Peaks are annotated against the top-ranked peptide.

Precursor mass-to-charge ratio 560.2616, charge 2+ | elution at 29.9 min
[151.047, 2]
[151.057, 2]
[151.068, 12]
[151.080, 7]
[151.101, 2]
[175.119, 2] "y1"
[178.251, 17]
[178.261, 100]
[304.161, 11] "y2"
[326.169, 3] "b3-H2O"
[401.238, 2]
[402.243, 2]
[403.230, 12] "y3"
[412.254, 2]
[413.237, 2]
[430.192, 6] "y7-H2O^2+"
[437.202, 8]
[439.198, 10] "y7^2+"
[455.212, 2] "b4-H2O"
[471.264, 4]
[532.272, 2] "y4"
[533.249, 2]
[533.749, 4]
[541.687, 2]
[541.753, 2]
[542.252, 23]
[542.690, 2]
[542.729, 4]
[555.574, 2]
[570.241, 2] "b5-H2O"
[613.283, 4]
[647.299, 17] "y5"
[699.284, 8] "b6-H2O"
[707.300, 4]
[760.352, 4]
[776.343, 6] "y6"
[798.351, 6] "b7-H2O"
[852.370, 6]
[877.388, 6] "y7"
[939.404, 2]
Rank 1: ELTEDEVER (high)
Modifications: none
Chemical formula: C45H74N12O21
Mass error: -0.4 ppm
Matched intensity: 29%
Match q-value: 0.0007

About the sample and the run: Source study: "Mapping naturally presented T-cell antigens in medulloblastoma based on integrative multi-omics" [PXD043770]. The sample derives from Homo sapiens. Protease treatment was omitted before the peptides were measured. Instrument: Orbitrap Fusion Lumos; fragmentation: CID.